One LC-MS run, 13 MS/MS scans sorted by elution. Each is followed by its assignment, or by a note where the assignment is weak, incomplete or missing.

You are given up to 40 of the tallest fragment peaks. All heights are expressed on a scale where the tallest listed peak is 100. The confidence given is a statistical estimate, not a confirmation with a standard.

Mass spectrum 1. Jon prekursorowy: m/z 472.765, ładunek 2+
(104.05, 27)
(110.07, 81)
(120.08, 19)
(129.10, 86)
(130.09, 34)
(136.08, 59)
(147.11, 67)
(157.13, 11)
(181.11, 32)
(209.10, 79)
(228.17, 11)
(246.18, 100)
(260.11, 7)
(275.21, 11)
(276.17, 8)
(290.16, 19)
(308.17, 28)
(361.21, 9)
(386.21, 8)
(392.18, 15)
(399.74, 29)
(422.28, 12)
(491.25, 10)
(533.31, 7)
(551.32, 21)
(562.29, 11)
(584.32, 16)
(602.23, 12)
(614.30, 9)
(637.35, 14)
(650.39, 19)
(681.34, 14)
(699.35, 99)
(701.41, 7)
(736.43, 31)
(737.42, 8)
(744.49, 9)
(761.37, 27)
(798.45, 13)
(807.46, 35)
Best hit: HAVYLDVK
Probability: 0.99
Intensity explained: 75% | Organism: Cellulophaga lytica
Peak assignments: y1 147.11 | y2 246.18 | y3 361.21 | y5 637.35 | y6 736.43 | y7 807.46 | b2 209.10 | b3 308.17 | b5 584.32 | b6 699.35 | y1-H2O 129.10 | y1-NH3 130.09 | y2-H2O 228.17 | b3-H2O 290.16 | b6-H2O 681.34 | a2 181.11 | int YLD 392.18 | int VYLD 491.25 | imm H 110.07 | imm Y 136.08
Likely co-fragmented peptide: MQNNNYVEFKK (3+, m/z 472.23): b2 260.11 | y2 275.21 | y3 422.28 | y4 551.32 | b5 602.23 | y5 650.39

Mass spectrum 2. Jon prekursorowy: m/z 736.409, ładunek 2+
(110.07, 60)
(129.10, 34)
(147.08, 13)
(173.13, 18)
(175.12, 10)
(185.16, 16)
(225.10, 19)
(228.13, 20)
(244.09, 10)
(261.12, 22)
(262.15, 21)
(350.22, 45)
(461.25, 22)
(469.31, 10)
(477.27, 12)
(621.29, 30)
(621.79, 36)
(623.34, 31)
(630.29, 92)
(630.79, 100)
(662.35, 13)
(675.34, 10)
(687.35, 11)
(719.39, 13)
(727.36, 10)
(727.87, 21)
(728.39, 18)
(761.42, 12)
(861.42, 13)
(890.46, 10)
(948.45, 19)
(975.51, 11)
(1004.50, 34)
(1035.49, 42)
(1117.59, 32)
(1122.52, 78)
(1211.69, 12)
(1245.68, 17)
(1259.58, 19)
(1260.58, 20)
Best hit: TVKDGQKVEILNQ
Probability: 0.60
Peak assignments: y1 147.08 | y2 261.12 | b11 1211.69 | y2-NH3 244.09 | y8-H2O++ 477.27 | a2 173.13

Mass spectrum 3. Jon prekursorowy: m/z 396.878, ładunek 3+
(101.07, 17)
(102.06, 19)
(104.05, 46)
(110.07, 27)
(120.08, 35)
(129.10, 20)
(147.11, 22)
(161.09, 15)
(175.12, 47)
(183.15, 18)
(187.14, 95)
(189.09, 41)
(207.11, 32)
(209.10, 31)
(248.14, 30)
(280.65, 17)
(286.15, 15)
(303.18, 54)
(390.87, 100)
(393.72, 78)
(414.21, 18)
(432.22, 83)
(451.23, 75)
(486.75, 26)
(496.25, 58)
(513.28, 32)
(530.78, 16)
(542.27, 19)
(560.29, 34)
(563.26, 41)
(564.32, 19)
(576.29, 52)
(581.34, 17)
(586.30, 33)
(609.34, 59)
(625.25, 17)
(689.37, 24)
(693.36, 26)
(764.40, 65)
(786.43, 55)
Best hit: QIRDIMEQR
Probability: 0.99
Intensity explained: 42% | Organism: Cellulophaga lytica
Peak assignments: y1 175.12 | y2 303.18 | y3 432.22 | y4 563.26 | y8++ 530.78 | b4 513.28 | y2-NH3 286.15 | y3-H2O 414.21 | b4-NH3 496.25 | b4-H2O++ 248.14 | b5-NH3 609.34 | a1 101.07 | parent-H2O+++ 390.87 | imm E 102.06 | imm M 104.05
Likely co-fragmented peptide: SEAHAELFER (3+, m/z 396.86): y3 451.23 | b6 625.25 | y5 693.36 | y6 764.40

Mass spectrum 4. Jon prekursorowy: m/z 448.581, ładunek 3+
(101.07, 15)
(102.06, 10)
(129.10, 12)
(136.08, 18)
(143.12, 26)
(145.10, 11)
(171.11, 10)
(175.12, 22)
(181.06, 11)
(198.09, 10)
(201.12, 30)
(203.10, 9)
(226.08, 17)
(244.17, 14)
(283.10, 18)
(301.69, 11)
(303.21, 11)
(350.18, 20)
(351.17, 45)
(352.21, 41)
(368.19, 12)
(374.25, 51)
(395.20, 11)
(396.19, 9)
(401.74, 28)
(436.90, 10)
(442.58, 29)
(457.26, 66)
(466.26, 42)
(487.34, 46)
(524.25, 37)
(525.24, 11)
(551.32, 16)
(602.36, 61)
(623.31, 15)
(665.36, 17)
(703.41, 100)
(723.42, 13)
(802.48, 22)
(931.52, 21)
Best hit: QNGIEVTDIAKR
Probability: 0.99
Intensity explained: 80% | Organism: Cellulophaga lytica
Peak assignments: y1 175.12 | y2 303.21 | y3 374.25 | y4 487.34 | y4++ 244.17 | y5 602.36 | y5++ 301.69 | y6 703.41 | y6++ 352.21 | y7 802.48 | y7++ 401.74 | y8 931.52 | y8++ 466.26 | y10++ 551.32 | y8-H2O++ 457.26 | b2-NH3 226.08 | b3-NH3 283.10 | b4-H2O 395.20 | b4-NH3 396.19 | b5-H2O 524.25 | b6-H2O 623.31 | a1 101.07 | parent-H2O+++ 442.58 | int GI-CO 143.12 | int GI 171.11 | int VT 201.12 | imm E 102.06

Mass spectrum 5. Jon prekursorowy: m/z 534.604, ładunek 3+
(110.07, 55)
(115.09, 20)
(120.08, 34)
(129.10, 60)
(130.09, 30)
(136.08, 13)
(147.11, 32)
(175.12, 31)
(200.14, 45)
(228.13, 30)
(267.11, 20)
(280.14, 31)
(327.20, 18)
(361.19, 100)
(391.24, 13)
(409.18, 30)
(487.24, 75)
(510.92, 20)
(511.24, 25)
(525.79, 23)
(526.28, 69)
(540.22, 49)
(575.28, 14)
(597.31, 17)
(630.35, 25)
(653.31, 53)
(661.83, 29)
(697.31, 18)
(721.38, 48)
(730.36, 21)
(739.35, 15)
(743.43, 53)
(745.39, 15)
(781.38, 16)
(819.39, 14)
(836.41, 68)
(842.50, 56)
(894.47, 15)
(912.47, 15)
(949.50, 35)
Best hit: AAHEMIIDC[+71.0371]RPFK
Probability: 0.90
Organism: Cellulophaga lytica
Peak assignments: y1 147.11 | y3 391.24 | y5 721.38 | y5++ 361.19 | y6 836.41 | y7 949.50 | y9++ 597.31 | y10++ 661.83 | y11++ 730.36 | y11+++ 487.24 | y12+++ 510.92 | b3 280.14 | b4 409.18 | b5 540.22 | b6 653.31 | y1-H2O 129.10 | y1-NH3 130.09 | y6-NH3 819.39 | a2 115.09 | int HE 267.11 | int C[+71.0371]RPF 575.28 | imm H 110.07 | imm F 120.08
Likely co-fragmented peptide: NLVIVESPAK (2+, m/z 535.32): b2 228.13 | b3 327.20 | y6 630.35 | y7 743.43 | y8 842.50

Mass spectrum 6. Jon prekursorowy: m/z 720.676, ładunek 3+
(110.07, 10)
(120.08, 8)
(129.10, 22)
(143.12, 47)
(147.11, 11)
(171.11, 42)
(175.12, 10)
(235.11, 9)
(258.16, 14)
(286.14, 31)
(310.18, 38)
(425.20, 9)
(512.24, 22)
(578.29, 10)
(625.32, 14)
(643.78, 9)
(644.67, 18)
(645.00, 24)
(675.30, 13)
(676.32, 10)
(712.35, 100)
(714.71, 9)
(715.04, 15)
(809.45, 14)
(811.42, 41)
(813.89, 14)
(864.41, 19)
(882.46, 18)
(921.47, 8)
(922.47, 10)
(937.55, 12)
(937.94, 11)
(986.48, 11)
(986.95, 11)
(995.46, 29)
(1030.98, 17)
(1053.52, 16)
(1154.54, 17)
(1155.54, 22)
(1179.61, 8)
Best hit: VADFTSKDQDGNAVSLSDYK
Probability: 0.99
Intensity explained: 69% | Organism: Cellulophaga lytica
Peak assignments: y1 147.11 | y2 310.18 | y3 425.20 | y4 512.24 | y5 625.32 | y6 712.35 | y7 811.42 | y8 882.46 | y10 1053.52 | y15++ 813.89 | y17++ 937.94 | y18++ 995.46 | y19++ 1030.98 | b2 171.11 | b3 286.14 | b8 864.41 | b13++ 675.30 | y1-H2O 129.10 | y18-NH3++ 986.95 | a2 143.12 | imm F 120.08

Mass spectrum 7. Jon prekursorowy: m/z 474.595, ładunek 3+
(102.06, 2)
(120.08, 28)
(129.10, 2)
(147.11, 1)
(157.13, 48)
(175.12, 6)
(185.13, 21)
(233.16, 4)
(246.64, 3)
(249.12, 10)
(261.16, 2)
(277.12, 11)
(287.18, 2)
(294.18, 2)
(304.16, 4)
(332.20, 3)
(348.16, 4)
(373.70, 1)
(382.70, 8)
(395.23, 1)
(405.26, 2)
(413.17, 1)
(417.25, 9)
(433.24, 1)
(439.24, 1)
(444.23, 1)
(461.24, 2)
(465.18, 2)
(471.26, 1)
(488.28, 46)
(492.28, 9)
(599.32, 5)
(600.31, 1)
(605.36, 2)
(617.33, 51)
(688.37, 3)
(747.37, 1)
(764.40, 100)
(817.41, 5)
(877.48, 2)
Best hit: KLYPDAELPTFK
Probability: 0.99
Intensity explained: 28% | Organism: Cellulophaga lytica
Peak assignments: y1 147.11 | y2 294.18 | y3 395.23 | y4 492.28 | y4++ 246.64 | y5 605.36 | b5 617.33 | b6 688.37 | b7 817.41 | y1-H2O 129.10 | b5-H2O 599.32 | b5-NH3 600.31 | int PDAE 413.17 | imm E 102.06 | imm F 120.08

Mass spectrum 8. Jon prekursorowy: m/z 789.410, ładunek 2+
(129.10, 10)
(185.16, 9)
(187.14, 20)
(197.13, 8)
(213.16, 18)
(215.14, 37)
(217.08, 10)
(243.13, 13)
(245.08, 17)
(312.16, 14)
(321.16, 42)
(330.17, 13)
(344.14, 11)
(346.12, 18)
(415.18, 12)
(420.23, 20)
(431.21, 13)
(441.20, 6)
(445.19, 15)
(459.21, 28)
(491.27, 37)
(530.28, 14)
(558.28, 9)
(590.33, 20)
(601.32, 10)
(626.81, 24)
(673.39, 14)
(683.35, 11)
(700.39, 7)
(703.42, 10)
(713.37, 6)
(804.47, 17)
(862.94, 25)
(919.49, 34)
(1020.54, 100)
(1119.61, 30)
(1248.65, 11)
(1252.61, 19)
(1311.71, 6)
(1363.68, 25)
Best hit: LTDEVTDTLVAVC[+71.0371]K
Probability: 0.90
Organism: Cellulophaga lytica
Peak assignments: y2 321.16 | y3 420.23 | y4 491.27 | y5 590.33 | y6 703.42 | y7 804.47 | y8 919.49 | y9 1020.54 | y10 1119.61 | y11 1248.65 | y12 1363.68 | b2 215.14 | b3 330.17 | b4 459.21 | b5 558.28 | y1-H2O 129.10 | b2-H2O 197.13 | b3-H2O 312.16 | b4-H2O 441.20 | a2 187.14 | a4 431.21 | a5 530.28 | int LV-CO 185.16 | int LV 213.16 | int TD 217.08 | int DE 245.08 | int DEV 344.14 | int TDE 346.12 | int TDEV 445.19

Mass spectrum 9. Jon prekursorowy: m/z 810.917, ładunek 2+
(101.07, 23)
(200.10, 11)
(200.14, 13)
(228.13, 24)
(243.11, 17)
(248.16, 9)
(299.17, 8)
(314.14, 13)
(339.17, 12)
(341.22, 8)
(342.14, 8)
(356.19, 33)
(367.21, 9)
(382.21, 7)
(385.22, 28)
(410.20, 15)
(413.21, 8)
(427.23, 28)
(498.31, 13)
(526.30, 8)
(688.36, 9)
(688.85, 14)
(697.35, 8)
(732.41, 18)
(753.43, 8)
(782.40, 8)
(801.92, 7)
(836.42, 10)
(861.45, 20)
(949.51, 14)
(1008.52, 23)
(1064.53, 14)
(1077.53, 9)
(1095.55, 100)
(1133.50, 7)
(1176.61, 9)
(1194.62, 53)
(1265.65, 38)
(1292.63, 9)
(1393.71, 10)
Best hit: LNQAVSFESFLHTK
Probability: 0.90
Intensity explained: 85%
Peak assignments: y2 248.16 | y3 385.22 | y4 498.31 | y6 732.41 | y7 861.45 | y8 1008.52 | y9 1095.55 | y10 1194.62 | y11 1265.65 | y12 1393.71 | b2 228.13 | b3 356.19 | b4 427.23 | b5 526.30 | y3-H2O 367.21 | y9-H2O 1077.53 | y10-H2O 1176.61 | y12-H2O++ 688.36 | y12-NH3++ 688.85 | b3-NH3 339.17 | b4-NH3 410.20 | a2 200.14 | parent-H2O++ 801.92 | int QA 200.10 | int NQ 243.11 | int QAV 299.17 | int NQA 314.14 | int NQAV 413.21 | imm Q 101.07

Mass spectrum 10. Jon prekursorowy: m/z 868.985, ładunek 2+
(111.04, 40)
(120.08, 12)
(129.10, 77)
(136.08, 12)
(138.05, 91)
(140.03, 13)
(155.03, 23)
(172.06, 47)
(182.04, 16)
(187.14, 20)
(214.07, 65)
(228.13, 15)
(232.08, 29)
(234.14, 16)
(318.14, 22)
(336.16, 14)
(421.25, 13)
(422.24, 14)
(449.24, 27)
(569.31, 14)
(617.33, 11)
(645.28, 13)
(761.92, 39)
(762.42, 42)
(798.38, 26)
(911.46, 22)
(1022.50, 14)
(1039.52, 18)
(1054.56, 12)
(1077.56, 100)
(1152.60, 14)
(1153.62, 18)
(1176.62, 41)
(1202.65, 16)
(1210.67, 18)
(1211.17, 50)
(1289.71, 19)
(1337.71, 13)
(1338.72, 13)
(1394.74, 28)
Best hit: TIKGPSVFLAQFVDSK
Probability: 0.90
Intensity explained: 28% | Organism: Cellulophaga lytica
Peak assignments: y2 234.14 | y9 1054.56 | y10 1153.62 | y12 1337.71 | y13 1394.74 | y14++ 761.92 | b12 1289.71 | y1-H2O 129.10 | a2 187.14 | imm F 120.08 | y14++ iso1 762.42 | y12 iso1 1338.72

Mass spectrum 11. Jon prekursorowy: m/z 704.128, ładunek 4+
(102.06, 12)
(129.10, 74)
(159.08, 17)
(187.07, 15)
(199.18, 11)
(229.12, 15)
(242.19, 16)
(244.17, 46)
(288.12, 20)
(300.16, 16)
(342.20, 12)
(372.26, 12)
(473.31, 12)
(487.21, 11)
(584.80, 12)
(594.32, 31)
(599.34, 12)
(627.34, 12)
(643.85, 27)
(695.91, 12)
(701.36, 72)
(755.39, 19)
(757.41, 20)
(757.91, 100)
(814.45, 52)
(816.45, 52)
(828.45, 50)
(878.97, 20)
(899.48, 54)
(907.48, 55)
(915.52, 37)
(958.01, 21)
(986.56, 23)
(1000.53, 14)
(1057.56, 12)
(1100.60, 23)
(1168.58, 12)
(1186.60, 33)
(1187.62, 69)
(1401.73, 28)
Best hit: LKIDETGAATGEIIDVSNAVDDLTKPK
Probability: 0.99
Intensity explained: 95% | Organism: Cellulophaga lytica
Peak assignments: y2 244.17 | y3 372.26 | y4 473.31 | y7 816.45 | y8 915.52 | y9 986.56 | y10 1100.60 | y11 1187.62 | y11++ 594.32 | y12++ 643.85 | y13 1401.73 | y13++ 701.36 | y14++ 757.91 | y15++ 814.45 | y16++ 878.97 | y17++ 907.48 | y18++ 958.01 | b2 242.19 | b5 599.34 | b7 757.41 | b8 828.45 | b9 899.48 | b10 1000.53 | b12 1186.60 | y1-H2O 129.10 | b12-H2O 1168.58 | b12-H2O++ 584.80 | b15-H2O++ 755.39 | int TG 159.08 | int GE 187.07 | int ID 229.12 | int ETG 288.12 | int GEI 300.16 | int IID 342.20 | imm E 102.06

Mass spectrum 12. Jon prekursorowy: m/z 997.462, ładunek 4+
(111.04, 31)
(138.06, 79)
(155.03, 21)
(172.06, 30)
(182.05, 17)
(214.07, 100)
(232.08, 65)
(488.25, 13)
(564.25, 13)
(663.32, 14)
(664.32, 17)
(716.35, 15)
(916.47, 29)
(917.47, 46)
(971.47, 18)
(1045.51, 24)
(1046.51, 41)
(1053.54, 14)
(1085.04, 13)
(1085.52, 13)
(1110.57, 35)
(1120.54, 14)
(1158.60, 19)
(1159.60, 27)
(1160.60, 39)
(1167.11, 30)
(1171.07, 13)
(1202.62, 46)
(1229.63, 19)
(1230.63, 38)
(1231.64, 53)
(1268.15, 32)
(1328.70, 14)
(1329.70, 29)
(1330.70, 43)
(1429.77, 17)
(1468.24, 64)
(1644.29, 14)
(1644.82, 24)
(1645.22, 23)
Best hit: TKEEEVEIQEQDSTTAEVFNTLDESASKSEEWVAK
Probability: 0.60
Peak assignments: y19++ 1085.04 | y20++ 1120.54 | y21++ 1171.07 | b6 716.35 | y9-NH3 1046.51 | b11-H2O++ 663.32

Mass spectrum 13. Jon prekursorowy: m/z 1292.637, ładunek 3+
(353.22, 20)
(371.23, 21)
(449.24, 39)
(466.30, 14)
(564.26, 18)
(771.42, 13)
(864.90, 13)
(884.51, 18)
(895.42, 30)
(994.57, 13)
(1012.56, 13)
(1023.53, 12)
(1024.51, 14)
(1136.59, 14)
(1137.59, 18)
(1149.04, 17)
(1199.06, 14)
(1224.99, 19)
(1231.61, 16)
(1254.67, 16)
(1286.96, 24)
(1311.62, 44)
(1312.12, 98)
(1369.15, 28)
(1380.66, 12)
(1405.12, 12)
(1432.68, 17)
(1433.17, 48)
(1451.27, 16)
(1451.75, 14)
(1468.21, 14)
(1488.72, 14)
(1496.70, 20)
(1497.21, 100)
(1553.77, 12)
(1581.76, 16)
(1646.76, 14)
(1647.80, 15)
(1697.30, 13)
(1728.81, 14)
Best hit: LGVTLTEGLGAGANPEVGEQAAIESMEDIKSMLDSNTK
Probability: 0.90
Intensity explained: 65% | Organism: Cellulophaga lytica
Peak assignments: y4 449.24 | y5 564.26 | y8 895.42 | y9 1023.53 | y10 1136.59 | y12 1380.66 | y21++ 1149.04 | y24++ 1311.62 | y27++ 1432.68 | y28++ 1468.21 | y29++ 1496.70 | y31++ 1581.76 | b4 371.23 | b8 771.42 | b9 884.51 | b11 1012.56 | b14 1254.67 | b4-H2O 353.22 | b5-H2O 466.30 | b11-H2O 994.57 | b33-H2O++ 1647.80 | parent-NH3+++ 1286.96 | y10 iso1 1137.59 | y24++ iso1 1312.12 | y27++ iso1 1433.17

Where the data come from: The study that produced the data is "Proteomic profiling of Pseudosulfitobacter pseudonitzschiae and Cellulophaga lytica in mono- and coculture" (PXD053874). Species in the dataset: Cellulophaga lytica and Pseudosulfitobacter pseudonitzschiae. Experimental condition: material: cells from agar colonies; medium: RMAR agar (1.2% agar). Cleavage enzyme: trypsin. Recorded with HCD fragmentation (instrument: Orbitrap Exploris 480).